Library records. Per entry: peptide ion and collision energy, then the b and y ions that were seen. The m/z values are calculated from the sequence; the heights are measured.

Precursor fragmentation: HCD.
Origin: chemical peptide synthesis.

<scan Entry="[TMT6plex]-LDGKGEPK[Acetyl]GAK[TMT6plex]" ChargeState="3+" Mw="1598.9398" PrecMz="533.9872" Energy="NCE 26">
<peaks>
<p moz="322.202" intensity="1.00" assignment="b4++"/>
<p moz="337.724" intensity="2.00" assignment="y4++"/>
<p moz="376.276" intensity="10.00" assignment="y1+"/>
<p moz="386.250" intensity="100.00" assignment="y5++"/>
<p moz="415.234" intensity="11.00" assignment="b6++"/>
<p moz="447.313" intensity="5.00" assignment="y2+"/>
<p moz="458.281" intensity="3.00" assignment="b2+"/>
<p moz="463.761" intensity="2.00" assignment="b7++"/>
<p moz="504.334" intensity="35.01" assignment="y3+"/>
<p moz="548.814" intensity="15.00" assignment="b8++"/>
<p moz="577.324" intensity="2.00" assignment="b9++"/>
<p moz="612.843" intensity="2.00" assignment="b10++"/>
<p moz="643.398" intensity="2.00" assignment="b4+"/>
<p moz="674.440" intensity="5.00" assignment="y4+"/>
<p moz="771.493" intensity="20.00" assignment="y5+"/>
<p moz="829.462" intensity="32.01" assignment="b6+"/>
</peaks>
</scan>

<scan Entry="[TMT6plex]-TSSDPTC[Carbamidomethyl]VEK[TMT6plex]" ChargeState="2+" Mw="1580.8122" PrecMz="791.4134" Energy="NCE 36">
<peaks>
<p moz="331.218" intensity="10.00" assignment="b1+"/>
<p moz="376.276" intensity="24.00" assignment="y1+"/>
<p moz="418.250" intensity="6.00" assignment="b2+"/>
<p moz="505.318" intensity="12.00" assignment="y2+"/>
<p moz="604.387" intensity="4.00" assignment="y3+"/>
<p moz="620.309" intensity="100.00" assignment="b4+"/>
<p moz="764.417" intensity="4.00" assignment="y4+"/>
<p moz="818.409" intensity="3.00" assignment="b6+"/>
<p moz="962.518" intensity="75.00" assignment="y6+"/>
<p moz="978.440" intensity="4.00" assignment="b7+"/>
<p moz="1077.545" intensity="12.00" assignment="y7+"/>
<p moz="1164.577" intensity="3.00" assignment="y8+"/>
<p moz="1206.551" intensity="10.00" assignment="b9+"/>
<p moz="1251.609" intensity="13.00" assignment="y9+"/>
</peaks>
</scan>

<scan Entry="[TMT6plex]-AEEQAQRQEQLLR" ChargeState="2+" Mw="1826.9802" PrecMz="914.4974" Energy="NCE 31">
<peaks>
<p moz="175.119" intensity="100.00" assignment="y1+"/>
<p moz="288.203" intensity="7.00" assignment="y2+"/>
<p moz="301.207" intensity="5.00" assignment="b1+"/>
<p moz="430.250" intensity="17.00" assignment="b2+"/>
<p moz="529.346" intensity="66.99" assignment="y4+"/>
<p moz="559.292" intensity="23.00" assignment="b3+"/>
<p moz="635.355" intensity="58.98" assignment="y10++"/>
<p moz="650.328" intensity="10.00" assignment="b9++"/>
<p moz="658.388" intensity="7.00" assignment="y5+"/>
<p moz="687.351" intensity="13.00" assignment="b4+"/>
<p moz="699.876" intensity="97.02" assignment="y11++"/>
<p moz="714.357" intensity="8.00" assignment="b10++"/>
<p moz="758.388" intensity="10.00" assignment="b5+"/>
<p moz="770.899" intensity="34.01" assignment="b11++"/>
<p moz="786.447" intensity="20.00" assignment="y6+"/>
<p moz="827.442" intensity="58.01" assignment="b12++"/>
<p moz="886.447" intensity="8.00" assignment="b6+"/>
<p moz="1042.548" intensity="14.00" assignment="b7+"/>
<p moz="1269.702" intensity="18.01" assignment="y10+"/>
<p moz="1299.649" intensity="62.01" assignment="b9+"/>
<p moz="1398.745" intensity="7.00" assignment="y11+"/>
<p moz="1540.792" intensity="9.00" assignment="b11+"/>
<p moz="1653.876" intensity="47.00" assignment="b12+"/>
</peaks>
</scan>

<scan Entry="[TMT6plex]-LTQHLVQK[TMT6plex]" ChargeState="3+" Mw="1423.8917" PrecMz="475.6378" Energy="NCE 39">
<peaks>
<p moz="343.254" intensity="11.00" assignment="b1+"/>
<p moz="355.213" intensity="41.99" assignment="b4++"/>
<p moz="376.276" intensity="34.01" assignment="y1+"/>
<p moz="411.755" intensity="6.00" assignment="b5++"/>
<p moz="444.302" intensity="20.00" assignment="b2+"/>
<p moz="504.334" intensity="46.00" assignment="y2+"/>
<p moz="572.361" intensity="100.00" assignment="b3+"/>
<p moz="603.403" intensity="47.00" assignment="y3+"/>
<p moz="709.419" intensity="18.01" assignment="b4+"/>
<p moz="716.487" intensity="12.00" assignment="y4+"/>
<p moz="822.503" intensity="1.00" assignment="b5+"/>
</peaks>
</scan>

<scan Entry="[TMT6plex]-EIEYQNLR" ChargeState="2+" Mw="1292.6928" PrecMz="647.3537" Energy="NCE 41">
<peaks>
<p moz="175.119" intensity="60.99" assignment="y1+"/>
<p moz="288.203" intensity="11.00" assignment="y2+"/>
<p moz="359.213" intensity="52.98" assignment="b1+"/>
<p moz="402.246" intensity="8.00" assignment="y3+"/>
<p moz="472.297" intensity="34.01" assignment="b2+"/>
<p moz="530.305" intensity="5.00" assignment="y4+"/>
<p moz="601.339" intensity="100.00" assignment="b3+"/>
<p moz="693.368" intensity="28.00" assignment="y5+"/>
<p moz="764.403" intensity="35.01" assignment="b4+"/>
<p moz="822.410" intensity="11.00" assignment="y6+"/>
<p moz="892.461" intensity="21.00" assignment="b5+"/>
<p moz="935.495" intensity="21.00" assignment="y7+"/>
<p moz="1006.504" intensity="13.00" assignment="b6+"/>
</peaks>
</scan>

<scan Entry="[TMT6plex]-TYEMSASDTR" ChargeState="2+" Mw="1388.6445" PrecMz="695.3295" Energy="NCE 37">
<peaks>
<p moz="175.119" intensity="25.00" assignment="y1+"/>
<p moz="275.135" intensity="2.00" assignment="y5++"/>
<p moz="276.167" intensity="100.00" assignment="y2+"/>
<p moz="331.218" intensity="15.00" assignment="b1+"/>
<p moz="494.281" intensity="4.00" assignment="b2+"/>
<p moz="549.263" intensity="2.00" assignment="y5+"/>
<p moz="623.324" intensity="16.00" assignment="b3+"/>
<p moz="636.295" intensity="3.00" assignment="y6+"/>
<p moz="754.364" intensity="10.00" assignment="b4+"/>
<p moz="767.335" intensity="5.00" assignment="y7+"/>
<p moz="841.396" intensity="9.00" assignment="b5+"/>
<p moz="896.378" intensity="3.00" assignment="y8+"/>
<p moz="912.433" intensity="6.00" assignment="b6+"/>
<p moz="999.465" intensity="5.00" assignment="b7+"/>
<p moz="1059.441" intensity="10.00" assignment="y9+"/>
<p moz="1114.492" intensity="40.99" assignment="b8+"/>
<p moz="1215.540" intensity="5.00" assignment="b9+"/>
</peaks>
</scan>

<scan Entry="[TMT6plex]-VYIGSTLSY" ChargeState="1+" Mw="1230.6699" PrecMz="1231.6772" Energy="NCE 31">
<peaks>
<p moz="269.113" intensity="2.00" assignment="y2+"/>
<p moz="329.239" intensity="56.01" assignment="b1+"/>
<p moz="492.302" intensity="100.00" assignment="b2+"/>
<p moz="605.386" intensity="64.99" assignment="b3+"/>
<p moz="662.407" intensity="37.01" assignment="b4+"/>
<p moz="740.383" intensity="1.00" assignment="y7+"/>
<p moz="749.440" intensity="40.99" assignment="b5+"/>
<p moz="850.487" intensity="52.98" assignment="b6+"/>
<p moz="903.446" intensity="4.00" assignment="y8+"/>
<p moz="963.571" intensity="35.01" assignment="b7+"/>
<p moz="1050.603" intensity="28.00" assignment="b8+"/>
</peaks>
</scan>

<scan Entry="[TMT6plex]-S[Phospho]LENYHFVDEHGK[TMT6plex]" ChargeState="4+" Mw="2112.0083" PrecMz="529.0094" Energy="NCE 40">
<peaks>
<p moz="285.682" intensity="34.01" assignment="y3++"/>
<p moz="350.203" intensity="8.00" assignment="y4++"/>
<p moz="376.276" intensity="25.00" assignment="y1+"/>
<p moz="397.169" intensity="7.00" assignment="b1+"/>
<p moz="399.879" intensity="5.00" assignment="y8+++"/>
<p moz="407.716" intensity="9.00" assignment="y5++"/>
<p moz="433.297" intensity="100.00" assignment="y2+"/>
<p moz="457.251" intensity="6.00" assignment="y6++"/>
<p moz="527.234" intensity="10.00" assignment="b6++"/>
<p moz="530.785" intensity="14.00" assignment="y7++"/>
<p moz="570.356" intensity="12.00" assignment="y3+"/>
<p moz="599.314" intensity="6.00" assignment="y8++"/>
<p moz="600.768" intensity="2.00" assignment="b7++"/>
<p moz="639.295" intensity="6.00" assignment="b3+"/>
<p moz="707.816" intensity="4.00" assignment="b9++"/>
<p moz="753.338" intensity="11.00" assignment="b4+"/>
<p moz="814.426" intensity="5.00" assignment="y5+"/>
<p moz="913.494" intensity="3.00" assignment="y6+"/>
<p moz="916.401" intensity="9.00" assignment="b5+"/>
<p moz="1060.562" intensity="2.00" assignment="y7+"/>
</peaks>
</scan>

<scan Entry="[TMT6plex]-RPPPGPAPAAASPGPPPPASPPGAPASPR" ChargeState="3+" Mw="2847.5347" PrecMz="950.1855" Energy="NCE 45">
<peaks>
<p moz="175.119" intensity="50.00" assignment="y1+"/>
<p moz="272.172" intensity="24.00" assignment="y2+"/>
<p moz="290.692" intensity="4.00" assignment="b3++"/>
<p moz="359.204" intensity="17.00" assignment="y3+"/>
<p moz="367.729" intensity="16.00" assignment="b5++"/>
<p moz="376.706" intensity="12.00" assignment="y8++"/>
<p moz="386.271" intensity="85.01" assignment="b1+"/>
<p moz="416.256" intensity="25.00" assignment="b6++"/>
<p moz="425.233" intensity="36.01" assignment="y9++"/>
<p moz="430.241" intensity="4.00" assignment="y4+"/>
<p moz="451.774" intensity="62.01" assignment="b7++"/>
<p moz="483.324" intensity="6.00" assignment="b2+"/>
<p moz="500.301" intensity="41.99" assignment="b8++"/>
<p moz="527.294" intensity="52.98" assignment="y5+"/>
<p moz="535.819" intensity="97.02" assignment="b9++"/>
<p moz="571.338" intensity="93.02" assignment="b10++"/>
<p moz="598.331" intensity="10.00" assignment="y6+"/>
<p moz="601.320" intensity="32.01" assignment="y13++"/>
<p moz="606.856" intensity="41.99" assignment="b11++"/>
<p moz="649.846" intensity="4.00" assignment="y14++"/>
<p moz="650.372" intensity="27.00" assignment="b12++"/>
<p moz="655.352" intensity="18.99" assignment="y7+"/>
<p moz="727.409" intensity="8.00" assignment="b14++"/>
<p moz="734.451" intensity="17.00" assignment="b5+"/>
<p moz="752.405" intensity="60.01" assignment="y8+"/>
<p moz="849.458" intensity="100.00" assignment="y9+"/>
<p moz="902.541" intensity="40.99" assignment="b7+"/>
<p moz="936.490" intensity="29.00" assignment="y10+"/>
<p moz="1007.527" intensity="21.00" assignment="y11+"/>
<p moz="1070.631" intensity="6.00" assignment="b9+"/>
<p moz="1086.563" intensity="7.00" assignment="y25++"/>
<p moz="1104.580" intensity="68.99" assignment="y12+"/>
<p moz="1141.668" intensity="9.00" assignment="b10+"/>
<p moz="1183.616" intensity="13.00" assignment="y27++"/>
<p moz="1201.632" intensity="62.99" assignment="y13+"/>
<p moz="1212.705" intensity="9.00" assignment="b11+"/>
<p moz="1298.685" intensity="47.00" assignment="y14+"/>
<p moz="1395.738" intensity="8.00" assignment="y15+"/>
<p moz="1396.790" intensity="5.00" assignment="b13+"/>
<p moz="1453.811" intensity="8.00" assignment="b14+"/>
<p moz="1549.812" intensity="4.00" assignment="y17+"/>
</peaks>
</scan>